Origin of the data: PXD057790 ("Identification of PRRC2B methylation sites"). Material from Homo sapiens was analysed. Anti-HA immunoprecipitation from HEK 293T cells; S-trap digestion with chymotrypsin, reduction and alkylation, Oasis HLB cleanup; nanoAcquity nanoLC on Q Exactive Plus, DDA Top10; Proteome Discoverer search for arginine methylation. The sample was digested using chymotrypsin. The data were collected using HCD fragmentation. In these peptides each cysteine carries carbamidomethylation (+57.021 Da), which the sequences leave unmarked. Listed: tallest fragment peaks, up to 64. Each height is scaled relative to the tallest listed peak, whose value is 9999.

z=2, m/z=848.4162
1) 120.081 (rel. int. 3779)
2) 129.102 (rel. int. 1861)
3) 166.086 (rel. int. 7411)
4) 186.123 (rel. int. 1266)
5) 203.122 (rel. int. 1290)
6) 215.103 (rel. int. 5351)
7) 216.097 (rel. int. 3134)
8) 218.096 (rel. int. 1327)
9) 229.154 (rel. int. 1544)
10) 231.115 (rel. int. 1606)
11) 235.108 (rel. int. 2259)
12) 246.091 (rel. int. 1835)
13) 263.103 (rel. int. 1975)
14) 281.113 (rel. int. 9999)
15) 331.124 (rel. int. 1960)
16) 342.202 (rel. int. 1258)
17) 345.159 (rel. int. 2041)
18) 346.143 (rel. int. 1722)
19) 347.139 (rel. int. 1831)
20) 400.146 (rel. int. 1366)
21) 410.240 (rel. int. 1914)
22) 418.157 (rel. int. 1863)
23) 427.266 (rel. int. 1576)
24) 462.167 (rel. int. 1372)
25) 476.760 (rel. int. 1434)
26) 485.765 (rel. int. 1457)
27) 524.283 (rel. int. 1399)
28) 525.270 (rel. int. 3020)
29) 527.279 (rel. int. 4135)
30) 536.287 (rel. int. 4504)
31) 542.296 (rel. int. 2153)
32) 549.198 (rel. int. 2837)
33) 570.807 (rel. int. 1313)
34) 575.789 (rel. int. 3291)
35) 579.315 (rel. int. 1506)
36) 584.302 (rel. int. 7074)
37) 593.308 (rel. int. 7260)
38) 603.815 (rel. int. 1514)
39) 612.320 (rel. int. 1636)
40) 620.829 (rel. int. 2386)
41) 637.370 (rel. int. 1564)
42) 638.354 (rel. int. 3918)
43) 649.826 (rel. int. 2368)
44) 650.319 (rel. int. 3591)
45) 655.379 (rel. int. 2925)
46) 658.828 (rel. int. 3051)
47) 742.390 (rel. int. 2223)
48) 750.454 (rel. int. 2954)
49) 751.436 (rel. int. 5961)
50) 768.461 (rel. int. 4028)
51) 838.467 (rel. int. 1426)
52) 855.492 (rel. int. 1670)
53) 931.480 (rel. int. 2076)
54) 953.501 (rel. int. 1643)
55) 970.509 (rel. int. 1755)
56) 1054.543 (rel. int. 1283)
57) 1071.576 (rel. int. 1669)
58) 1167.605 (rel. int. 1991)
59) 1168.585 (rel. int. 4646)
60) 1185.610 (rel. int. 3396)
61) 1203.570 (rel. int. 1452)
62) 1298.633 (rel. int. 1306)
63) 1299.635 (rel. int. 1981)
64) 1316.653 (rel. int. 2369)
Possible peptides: {"QGKLDLLSDTNMVDF": "high, 99%"}
Theoretical neutral mass: 1694.8185 Da | Bond coverage: 11 of 14 | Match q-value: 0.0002 | Source protein: Eukaryotic translation initiation factor 3 subunit E (EIF3E, P60228) | Protein's organism: Homo sapiens
Ion assignments:
- 281.113: y2
- 166.086: y1
- 593.308: b11++
- 584.302: b11-H2O++
- 751.436: b7-NH3
- 215.103: int. VD
- 1168.585: b11-NH3
- 536.287: b10++
- 527.279: b10-H2O++
- 768.461: b7
- 638.354: b6-NH3
- 120.081: F immonium
- 650.319: b12-NH3++
- 1185.610: b11
- 216.097: int. TN
- 658.828: b12++
- 525.270: b5-NH3
- 750.454: b7-H2O
- 655.379: b6
- 1316.653: b12
- 649.826: b12-H2O++
- 542.296: b5
- 345.159: int. NMV
- 1167.605: b11-H2O
- 1299.635: b12-NH3
- 263.103: y2-H2O
- 331.124: int. DTN
- 410.240: b4-NH3
- 418.157: int. SDTN
- 246.091: int. NM
- 347.139: int. TNM
- 346.143: int. MVD
- 855.492: b8
- 1071.576: b10
- 953.501: b9-NH3
- 231.115: int. MV
- 427.266: b4
- 637.370: b6-H2O
- 485.765: b9++
- 476.760: b9-H2O++
- 838.467: b8-NH3
- 524.283: b5-H2O
- 462.167: int. DTNM
- 218.096: int. NM-CO
- 1298.633: b12-H2O
- 203.122: int. MV-CO
- 1054.543: b10-NH3
- 186.123: int. GK
- 342.202: int. LDL